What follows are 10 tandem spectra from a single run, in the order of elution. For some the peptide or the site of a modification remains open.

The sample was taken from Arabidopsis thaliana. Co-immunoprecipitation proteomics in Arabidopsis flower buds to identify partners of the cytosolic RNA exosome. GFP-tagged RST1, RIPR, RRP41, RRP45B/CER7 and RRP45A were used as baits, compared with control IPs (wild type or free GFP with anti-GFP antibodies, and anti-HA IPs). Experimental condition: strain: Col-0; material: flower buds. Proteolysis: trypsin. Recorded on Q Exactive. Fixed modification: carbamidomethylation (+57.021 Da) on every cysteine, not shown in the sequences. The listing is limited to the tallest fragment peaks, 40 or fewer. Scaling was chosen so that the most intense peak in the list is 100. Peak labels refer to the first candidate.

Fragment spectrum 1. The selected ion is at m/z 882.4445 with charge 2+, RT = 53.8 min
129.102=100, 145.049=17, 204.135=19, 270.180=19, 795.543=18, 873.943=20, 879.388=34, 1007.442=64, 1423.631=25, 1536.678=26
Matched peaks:
ion	m/z
y2 +GK	204.14
y10	879.39
y12 +GA	1007.44
y16	1423.63
y1-H2O	129.10
parent-NH3²⁺	873.94
Peptide call: VKLTSDLGASSSGGANN[+0.9840]GK
Reliability: tentative

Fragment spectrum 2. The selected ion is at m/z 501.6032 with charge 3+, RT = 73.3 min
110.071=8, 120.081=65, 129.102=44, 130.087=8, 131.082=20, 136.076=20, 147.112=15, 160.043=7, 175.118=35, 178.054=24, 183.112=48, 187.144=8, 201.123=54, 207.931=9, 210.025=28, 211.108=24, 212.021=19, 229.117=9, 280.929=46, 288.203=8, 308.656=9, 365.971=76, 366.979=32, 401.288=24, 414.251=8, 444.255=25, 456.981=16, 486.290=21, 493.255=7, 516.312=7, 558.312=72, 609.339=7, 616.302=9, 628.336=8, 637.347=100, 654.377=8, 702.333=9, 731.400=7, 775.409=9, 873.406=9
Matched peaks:
ion	m/z
y1 +R	175.12
y2 +L	288.20
y3 +I	401.29
y4 +D	516.31
y6 +SQ	731.40
y7²⁺ +R	444.26
y9²⁺ +ID	558.31
y11²⁺ +GT	637.35
b2 +EV	229.12
y8-NH3²⁺	493.26
y11-H2O²⁺	628.34
b2-H2O	211.11
a2	201.12
Peptide call: EVGTIDRSQDILR at M+1
Reliability: confident
Chemical formula: C62H108N20O23; Intensity explained: 40%; Order not shown by the fragments: E1-V2, G3-T4, I5-D6, S8-Q9

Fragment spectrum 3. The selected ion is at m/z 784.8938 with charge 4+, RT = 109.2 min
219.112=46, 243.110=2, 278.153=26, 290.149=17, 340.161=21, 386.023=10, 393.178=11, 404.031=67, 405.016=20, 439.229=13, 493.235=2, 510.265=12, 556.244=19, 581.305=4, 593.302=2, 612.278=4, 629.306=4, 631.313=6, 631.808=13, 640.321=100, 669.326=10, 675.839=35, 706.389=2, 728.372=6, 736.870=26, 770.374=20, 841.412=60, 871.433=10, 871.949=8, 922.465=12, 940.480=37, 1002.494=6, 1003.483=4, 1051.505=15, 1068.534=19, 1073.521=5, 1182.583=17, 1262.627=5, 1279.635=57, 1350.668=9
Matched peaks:
ion	m/z
y5³⁺	219.11
y9	1051.51
y13²⁺	736.87
y16²⁺ +PTA	871.43
y16³⁺	581.31
b8	922.47
b9²⁺ +P	510.27
b12 +GVS	1262.63
y11-NH3²⁺	631.31
y13-NH3²⁺	728.37
y24-H2O²⁺	1279.64
b9-NH3	1002.49
int LNPN	439.23
Peptide call: MMAQPHLIPGVSMPTAPPLNPNNASHQQR at M+2
Reliability: leaning

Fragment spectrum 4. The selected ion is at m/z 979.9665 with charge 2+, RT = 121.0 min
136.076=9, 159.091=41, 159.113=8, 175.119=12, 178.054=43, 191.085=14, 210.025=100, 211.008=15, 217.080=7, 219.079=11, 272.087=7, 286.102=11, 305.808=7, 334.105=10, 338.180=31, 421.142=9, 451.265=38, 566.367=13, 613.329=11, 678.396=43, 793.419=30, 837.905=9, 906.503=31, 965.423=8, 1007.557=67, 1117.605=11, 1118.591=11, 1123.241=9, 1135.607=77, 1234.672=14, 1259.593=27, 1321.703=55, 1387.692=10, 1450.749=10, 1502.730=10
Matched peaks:
ion	m/z
y1 +R	175.12
y2 +Y	338.18
y3 +I	451.27
y5 +QV	678.40
y6 +D	793.42
y7 +L	906.50
y8 +T	1007.56
y9 +Q	1135.61
y10 +V	1234.67
y11 +S	1321.70
y12 +E	1450.75
b2 +SM	219.08
b3 +D	334.11
b4 +S	421.14
y9-H2O	1117.61
y9-NH3	1118.59
a2	191.09
int SE	217.08
imm. Y	136.08
Peptide call: SMDSSESVQTLDQVIYR at M+1
Reliability: confident
Chemical formula: C81H132N22O32S; Intensity explained: 60%; Order not shown by the fragments: S1-M2, Q13-V14

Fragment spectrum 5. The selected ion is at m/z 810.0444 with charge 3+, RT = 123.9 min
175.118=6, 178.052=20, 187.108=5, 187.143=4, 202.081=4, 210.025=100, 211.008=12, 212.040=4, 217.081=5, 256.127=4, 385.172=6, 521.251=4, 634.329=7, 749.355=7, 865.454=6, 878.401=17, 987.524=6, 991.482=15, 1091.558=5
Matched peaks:
ion	m/z
y1 +R	175.12
y4 +SMQ	521.25
y5 +I	634.33
y6 +D	749.36
y7 +E	878.40
y8 +L	991.48
Peptide call: QAAN[+0.9840]AKEFAEEM[+15.9949]VLEDISMQR at M+1
Reliability: leaning
Close rivals: Q[+0.9840]AANAKEFAEEM[+15.9949]VLEDISMQR at M+1 (doubtful); QAANAKEFAEEM[+15.9949]VLEDISMQR at M+2 (doubtful)

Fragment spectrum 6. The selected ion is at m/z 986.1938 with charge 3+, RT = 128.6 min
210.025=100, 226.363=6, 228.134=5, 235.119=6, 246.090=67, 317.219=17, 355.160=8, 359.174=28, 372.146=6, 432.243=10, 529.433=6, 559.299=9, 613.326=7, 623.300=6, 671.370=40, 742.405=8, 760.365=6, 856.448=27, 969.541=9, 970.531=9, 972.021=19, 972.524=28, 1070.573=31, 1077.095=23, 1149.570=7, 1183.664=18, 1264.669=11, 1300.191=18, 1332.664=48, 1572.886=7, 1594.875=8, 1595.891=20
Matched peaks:
ion	m/z
y3 +GIK	317.22
y4 +N[+0.9840]	432.24
y7 +PAA	671.37
y8 +A	742.41
y9 +N	856.45
y10 +L	969.54
y11 +T	1070.57
y12 +I	1183.66
y16	1594.88
y19²⁺ +PHN	972.02
y21²⁺ +PI	1077.10
b2 +MN	246.09
b3 +I	359.17
int NI	228.13
int PH	235.12
int PAAN[+0.9840]	355.16
int PIPHN	559.30
y19²⁺ 13C	972.52
Peptide call: MNIASSSLPIPHNPTNVITLNAPAAN[+0.9840]GIK
Reliability: fairly confident
Chemical formula: C129H214N36O41S; Precursor mass error: +3.6 ppm; Intensity explained: 59%; Order not shown by the fragments: M1-N2, A4-L8, P9-I10, P11-N13, P14-V17, P23-A25, G27-K29

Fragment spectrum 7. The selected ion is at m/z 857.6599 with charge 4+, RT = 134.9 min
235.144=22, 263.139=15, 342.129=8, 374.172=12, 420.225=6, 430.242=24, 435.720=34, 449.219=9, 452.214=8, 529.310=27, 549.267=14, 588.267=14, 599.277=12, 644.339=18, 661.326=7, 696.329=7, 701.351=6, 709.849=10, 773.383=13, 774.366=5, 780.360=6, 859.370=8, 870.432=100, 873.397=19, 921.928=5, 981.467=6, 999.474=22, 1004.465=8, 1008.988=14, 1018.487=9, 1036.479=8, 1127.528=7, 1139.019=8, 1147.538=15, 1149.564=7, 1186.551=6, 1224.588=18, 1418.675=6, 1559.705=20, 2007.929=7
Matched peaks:
ion	m/z
y4	430.24
y5 +V	529.31
y6 +D	644.34
y7 +E	773.38
y8 +P	870.43
y8²⁺	435.72
y9 +E	999.47
y10 +Q	1127.53
y11 +P	1224.59
y12²⁺ +P	661.33
y13²⁺ +P	709.85
y14²⁺ +E	774.37
y18²⁺	1008.99
y20²⁺ +ME	1139.02
b2 +YV	263.14
b3 +W	449.22
b8	1036.48
b9 +I	1149.56
b16	2007.93
b16²⁺	1004.47
y9-H2O	981.47
y21-H2O²⁺	1186.55
a2	235.14
int PED	342.13
int PFE	374.17
int PPPQ	420.23
int PPQE	452.21
int PPPQE	549.27
int PFEVD	588.27
int PSREE	599.28
int PSREEP	696.33
int PFEVDI	701.35
Peptide call: YVWPFEVDIMEPSREEPPPQEPEDVGPTR at M+2
Reliability: confident
Chemical formula: C154H225N37O50S; Intensity explained: 84%; Order not shown by the fragments: Y1-V2, P4-D8, M10-E11, P12-E15, G26-R29

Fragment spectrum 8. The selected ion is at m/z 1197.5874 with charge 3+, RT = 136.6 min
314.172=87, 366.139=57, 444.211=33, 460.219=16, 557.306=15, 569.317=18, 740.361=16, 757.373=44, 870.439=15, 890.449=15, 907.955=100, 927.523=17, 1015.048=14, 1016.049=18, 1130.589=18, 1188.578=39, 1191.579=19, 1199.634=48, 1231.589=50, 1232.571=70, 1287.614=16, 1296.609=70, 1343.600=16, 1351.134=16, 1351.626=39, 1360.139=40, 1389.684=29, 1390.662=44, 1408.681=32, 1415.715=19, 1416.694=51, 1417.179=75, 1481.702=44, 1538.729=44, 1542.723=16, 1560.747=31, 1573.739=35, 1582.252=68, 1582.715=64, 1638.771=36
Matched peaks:
ion	m/z
y5	557.31
y8 +LKE	927.52
y11 +SGQ	1199.63
y13 +SE	1415.72
y22²⁺	1231.59
y24²⁺ +QE	1360.14
b3 +IAE	314.17
b7	757.37
y24-H2O²⁺	1351.13
y24-NH3²⁺	1351.63
int ELSN	444.21
Peptide call: IAELSNEIQEAQNTMQELMSESGQLKESHSVK at M+2
Reliability: tentative
Close rivals: IAELSNEIQ[+0.9840]EAQNTMQELMSESGQLKESHSVK at M+1 (doubtful); IAELSNEIQEAQN[+0.9840]TMQELMSESGQLKESHSVK at M+1 (doubtful)

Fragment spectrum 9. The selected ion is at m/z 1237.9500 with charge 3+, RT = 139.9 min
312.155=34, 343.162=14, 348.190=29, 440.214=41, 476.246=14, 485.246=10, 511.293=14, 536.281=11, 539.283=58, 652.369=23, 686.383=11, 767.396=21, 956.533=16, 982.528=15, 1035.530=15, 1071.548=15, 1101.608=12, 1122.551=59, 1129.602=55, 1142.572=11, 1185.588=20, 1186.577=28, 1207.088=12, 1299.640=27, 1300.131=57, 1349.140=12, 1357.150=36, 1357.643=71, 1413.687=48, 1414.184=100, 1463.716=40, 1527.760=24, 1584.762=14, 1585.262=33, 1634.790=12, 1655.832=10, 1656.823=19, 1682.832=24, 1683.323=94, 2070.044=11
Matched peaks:
ion	m/z
y5	476.25
y7 +PI	686.38
y9 +RN	956.53
y10 +D	1071.55
y10²⁺	536.28
y11 +N[+0.9840]	1186.58
y15	1656.82
y18 +QWV	2070.04
y18²⁺	1035.53
y20²⁺ +VD	1142.57
y21²⁺ +E	1207.09
y23²⁺ +GE	1300.13
y24²⁺ +N	1357.15
y25²⁺ +I	1413.69
y28²⁺ +DQV	1584.76
b3 +AYI	348.19
b12	1299.64
b14 +EV	1527.76
b29²⁺	1682.83
b9-NH3	982.53
int PVD	312.16
int VDQ	343.16
int PVDQ	440.21
int PVDQV	539.28
int PVDQVI	652.37
y24²⁺ 13C	1357.64
y25²⁺ 13C	1414.18
y28²⁺ 13C	1585.26
Peptide call: AYIPVDQVINGEEVDQWVEILDN[+0.9840]DRNPIQGGSK
Reliability: confident
Chemical formula: C162H251N43O57; Precursor mass error: +5.9 ppm; Intensity explained: 69%; Order not shown by the fragments: A1-I3, P4-V5, D6-V8, G11-E12, Q16-V18, E19-D22, R25-N26, P27-I28, G30-K33

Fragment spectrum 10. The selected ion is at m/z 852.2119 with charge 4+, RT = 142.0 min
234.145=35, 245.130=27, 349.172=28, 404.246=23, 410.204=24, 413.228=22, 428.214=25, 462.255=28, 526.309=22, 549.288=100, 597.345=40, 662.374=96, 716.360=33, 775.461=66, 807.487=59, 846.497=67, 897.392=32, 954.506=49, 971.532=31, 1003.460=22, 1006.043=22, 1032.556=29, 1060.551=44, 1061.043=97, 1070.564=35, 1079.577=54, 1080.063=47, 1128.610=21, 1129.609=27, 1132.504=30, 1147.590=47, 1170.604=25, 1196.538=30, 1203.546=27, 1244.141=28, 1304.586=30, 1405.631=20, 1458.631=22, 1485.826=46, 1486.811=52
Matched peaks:
ion	m/z
y2 +SK	234.15
y3 +D	349.17
y4 +I	462.26
y5 +S	549.29
y6 +I	662.37
y7 +L	775.46
y8 +A	846.50
y10 +DA	1032.56
y11 +D	1147.59
b4	428.21
b17²⁺	971.53
b19²⁺ +SE	1079.58
b22²⁺ +VDD	1244.14
b4-H2O	410.20
b18-H2O²⁺	1006.04
b19-H2O²⁺	1070.56
Peptide call: ELNAIFSKPLRELLSTESEVDDAALISIDSK at M+2
Reliability: fairly confident
Chemical formula: C149H247N37O53; Intensity explained: 46%; Order not shown by the fragments: E1-A4, I5-E17, S18-E19, S30-K31